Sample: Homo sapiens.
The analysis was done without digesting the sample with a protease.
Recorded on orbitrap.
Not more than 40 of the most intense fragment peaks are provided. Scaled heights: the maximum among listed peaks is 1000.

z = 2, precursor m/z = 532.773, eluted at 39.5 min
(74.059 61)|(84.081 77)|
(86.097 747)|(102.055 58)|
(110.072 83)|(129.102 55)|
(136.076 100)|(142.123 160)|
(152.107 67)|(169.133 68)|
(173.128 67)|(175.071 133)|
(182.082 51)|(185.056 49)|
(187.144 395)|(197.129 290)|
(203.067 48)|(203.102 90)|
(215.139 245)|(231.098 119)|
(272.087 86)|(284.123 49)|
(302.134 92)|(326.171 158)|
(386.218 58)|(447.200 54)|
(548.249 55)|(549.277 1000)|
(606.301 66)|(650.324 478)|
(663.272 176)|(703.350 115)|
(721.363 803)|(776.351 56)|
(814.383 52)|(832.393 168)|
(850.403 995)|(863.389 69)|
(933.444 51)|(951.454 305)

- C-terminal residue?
  Tyrosine [Y].

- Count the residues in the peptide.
  9 residues in total.

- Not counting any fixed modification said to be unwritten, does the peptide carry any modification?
  No, none.

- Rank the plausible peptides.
  - LTEATPNRY: 99%

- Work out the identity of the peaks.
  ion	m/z
immonium T	74.059
immonium L/I	86.097
immonium E	102.055
immonium Y	136.076
y1	182.082
a2	187.144
b2-H2O	197.129
TE-CO internal	203.102
b2	215.139
TE internal	231.098
TEA-H2O internal	284.123
TEA internal	302.134
b3-H2O	326.171
y4	549.277
y5	650.324
y6-H2O	703.350
y6	721.363
y7-H2O	832.393
y7	850.403
y8-H2O	933.444
y8	951.454

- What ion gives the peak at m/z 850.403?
  The peak at m/z 850.403 belongs to y7, i.e. the last 7 residues (EATPNRY), charge 1+.

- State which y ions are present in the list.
  y1, y4, y5, y6, y7 and y8.